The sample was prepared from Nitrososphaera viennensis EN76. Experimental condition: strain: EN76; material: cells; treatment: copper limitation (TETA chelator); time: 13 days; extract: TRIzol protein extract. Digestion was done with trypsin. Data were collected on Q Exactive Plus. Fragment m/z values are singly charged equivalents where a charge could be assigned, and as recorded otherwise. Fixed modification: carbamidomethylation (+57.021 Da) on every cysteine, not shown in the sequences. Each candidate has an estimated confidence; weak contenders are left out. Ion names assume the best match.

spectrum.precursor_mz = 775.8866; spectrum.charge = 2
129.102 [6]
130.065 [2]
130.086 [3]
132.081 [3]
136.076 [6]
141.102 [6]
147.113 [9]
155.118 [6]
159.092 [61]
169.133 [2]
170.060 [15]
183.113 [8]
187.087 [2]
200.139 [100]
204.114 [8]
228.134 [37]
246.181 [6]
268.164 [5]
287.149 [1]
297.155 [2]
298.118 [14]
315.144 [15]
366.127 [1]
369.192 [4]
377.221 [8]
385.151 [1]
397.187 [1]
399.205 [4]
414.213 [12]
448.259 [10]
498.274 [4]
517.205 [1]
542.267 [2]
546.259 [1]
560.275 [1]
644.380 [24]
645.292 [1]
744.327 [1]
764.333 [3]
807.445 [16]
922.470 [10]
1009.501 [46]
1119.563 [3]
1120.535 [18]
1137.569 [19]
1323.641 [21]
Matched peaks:
147.113: y1
246.181: y2
377.221: y3
448.259: y4
644.380: y6
807.445: y7
922.470: y8
1009.501: y9
1137.569: y10
1323.641: y11
228.134: b2
414.213: b3
542.267: b4
744.327: b6
129.102: y1-H2O
130.086: y1-NH3
1120.535: y10-NH3
560.275: y10-H2O^2
397.187: b3-NH3
200.139: a2
268.164: int. PVA
287.149: int. WQ-CO
315.144: int. WQ
366.127: int. SDY
399.205: int. PVAM
498.274: int. PVAMV
517.205: int. WQSD
136.076: imm(Y)
159.092: imm(W)
Proposed sequence: NIWQSDYPVAMVK
Estimated confidence: 99%
Also possible: none close
Molecular formula: C71H107N17O20S | Monoisotopic mass: 1549.7599 Da | Precursor error: -0.8 ppm | Taxon: Nitrososphaera viennensis | Measured neutral mass: 1549.759 Da | Residues whose order the peaks leave open: N1-I2, P8-V9